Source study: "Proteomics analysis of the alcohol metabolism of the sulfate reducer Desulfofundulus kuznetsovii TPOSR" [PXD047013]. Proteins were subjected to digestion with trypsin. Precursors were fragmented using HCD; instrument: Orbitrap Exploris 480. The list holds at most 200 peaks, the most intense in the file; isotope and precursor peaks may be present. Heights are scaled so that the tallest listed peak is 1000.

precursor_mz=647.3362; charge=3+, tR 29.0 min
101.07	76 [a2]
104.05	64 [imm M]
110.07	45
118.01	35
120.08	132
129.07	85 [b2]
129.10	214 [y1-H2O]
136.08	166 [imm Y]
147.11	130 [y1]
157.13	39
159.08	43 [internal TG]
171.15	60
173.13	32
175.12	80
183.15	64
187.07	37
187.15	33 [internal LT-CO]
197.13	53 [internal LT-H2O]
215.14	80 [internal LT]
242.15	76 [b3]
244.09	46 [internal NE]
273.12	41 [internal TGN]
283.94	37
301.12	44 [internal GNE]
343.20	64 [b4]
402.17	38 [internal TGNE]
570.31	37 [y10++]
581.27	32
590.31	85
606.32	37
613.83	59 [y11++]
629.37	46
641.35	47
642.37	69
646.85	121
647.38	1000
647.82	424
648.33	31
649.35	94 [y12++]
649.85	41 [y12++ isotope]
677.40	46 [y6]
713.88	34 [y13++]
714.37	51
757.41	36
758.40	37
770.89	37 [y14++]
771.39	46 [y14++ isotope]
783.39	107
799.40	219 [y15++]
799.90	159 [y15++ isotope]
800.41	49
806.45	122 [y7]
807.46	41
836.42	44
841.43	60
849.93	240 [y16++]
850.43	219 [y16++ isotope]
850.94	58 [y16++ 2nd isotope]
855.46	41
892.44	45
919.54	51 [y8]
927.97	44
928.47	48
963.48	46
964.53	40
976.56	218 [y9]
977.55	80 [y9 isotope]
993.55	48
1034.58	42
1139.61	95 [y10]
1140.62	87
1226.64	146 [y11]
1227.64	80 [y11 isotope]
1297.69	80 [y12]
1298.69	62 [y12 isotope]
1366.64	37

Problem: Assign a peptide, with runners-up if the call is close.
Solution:
- GALTGNEASYGIETLKGMK [secure]

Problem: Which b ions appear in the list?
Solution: b2, b3 and b4.

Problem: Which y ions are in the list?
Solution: y1, y6, y7, y8, y9, y10, y11, y12, y13, y14, y15 and y16.

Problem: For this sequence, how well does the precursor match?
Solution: The error is +7.6 ppm relative to the theoretical m/z of 647.3313.